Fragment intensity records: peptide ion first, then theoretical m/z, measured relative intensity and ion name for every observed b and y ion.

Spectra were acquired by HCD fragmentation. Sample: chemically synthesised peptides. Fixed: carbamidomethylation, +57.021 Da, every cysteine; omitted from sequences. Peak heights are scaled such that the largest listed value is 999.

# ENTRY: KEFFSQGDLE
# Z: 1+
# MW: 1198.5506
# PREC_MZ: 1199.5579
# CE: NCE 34
MZ;abundance;label
148.060;54;y1
258.145;387;b2
261.145;112;y2
405.213;652;b3
433.193;114;y4
552.282;762;b4
561.251;189;y5
639.314;406;b5
648.284;284;y6
767.372;487;b6
795.352;142;y7
824.394;193;b7
939.421;999;b8
942.420;60;y8
1052.505;318;b9

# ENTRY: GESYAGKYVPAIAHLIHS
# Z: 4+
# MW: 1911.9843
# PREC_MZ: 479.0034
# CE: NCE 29
MZ;abundance;label
106.050;34;y1
187.071;304;b2
235.142;47;y4^2
243.109;162;y2
274.103;36;b3
303.672;79;y5^2
320.187;171;y9^3
339.190;81;y6^2
356.193;54;y3
395.732;94;y7^2
431.251;82;y8^2
450.263;15;y12^3
469.270;136;y13^3
469.277;136;y4
479.777;999;y9^2
492.949;187;y14^3
508.204;10;b5
529.311;37;y10^2
547.303;160;y15^3
565.225;8;b6
576.314;823;y16^3
606.336;154;y5
610.843;48;y11^2
674.890;11;y12^2
677.373;185;y6
693.320;34;b7
703.401;49;y13^2
738.920;85;y14^2
790.457;86;y7
856.384;151;b8
861.494;43;y8
955.452;21;b9
958.547;120;y9
1057.615;11;y10

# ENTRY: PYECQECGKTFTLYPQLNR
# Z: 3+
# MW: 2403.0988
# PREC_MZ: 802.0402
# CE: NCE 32
MZ;abundance;label
175.119;72;y1
261.123;200;b2
289.162;34;y2
314.182;87;y5^2
390.166;141;b3
395.714;18;y6^2
402.246;53;y3
530.305;50;y4
550.197;60;b4
627.250;45;b10^2
627.357;999;y5
678.255;55;b5
700.784;6;b11^2
751.308;12;b12^2
790.421;436;y6
807.298;68;b6
863.933;13;y14^2
903.505;253;y7
967.328;31;b7
1004.552;287;y8
1007.977;46;y16^2
1024.350;29;b8
1072.499;63;y17^2
1151.621;223;y9
1154.030;51;y18^2
1252.668;215;y10
1380.763;19;y11
1400.561;9;b11
1437.785;46;y12
1597.816;30;y13
1726.858;13;y14

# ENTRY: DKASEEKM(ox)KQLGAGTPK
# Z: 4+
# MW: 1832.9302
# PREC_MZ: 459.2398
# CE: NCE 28
MZ;abundance;label
147.113;67;y1
237.140;22;y5^2
244.129;114;b2
244.166;269;y2
265.650;37;y6^2
315.166;58;b3
322.192;57;y7^2
345.213;31;y3
386.222;21;y8^2
392.225;35;y11^3
397.861;90;b10^3
402.235;141;y4
435.239;409;y12^3
454.562;48;b12^3
468.211;17;b8^2
473.272;222;y5
478.242;42;b13^3
478.254;42;y13^3
507.264;110;y14^3
523.787;187;y10^2
530.293;737;y6
530.943;999;y15^3
532.258;253;b9^2
563.282;49;b16^3
573.642;64;y16^3
596.287;103;b10^2
643.377;222;y7
652.356;31;y12^2
660.284;53;b6
681.340;23;b12^2
716.877;24;y13^2
745.369;34;b14^2
760.393;17;y14^2
788.378;18;b7
795.893;59;b15^2
795.911;59;y15^2

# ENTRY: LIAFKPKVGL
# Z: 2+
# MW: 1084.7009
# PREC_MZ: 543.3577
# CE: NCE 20
MZ;abundance;label
189.123;60;y2
227.175;496;b2
288.192;57;y3
298.213;222;b3
394.755;29;y7^2
430.274;999;y8^2
445.281;89;b4
449.300;99;b8^2
477.810;46;b9^2
486.816;322;y9^2
513.340;317;y5
573.376;59;b5
641.434;174;y6
788.503;266;y7
798.524;61;b7
859.540;872;y8
897.592;62;b8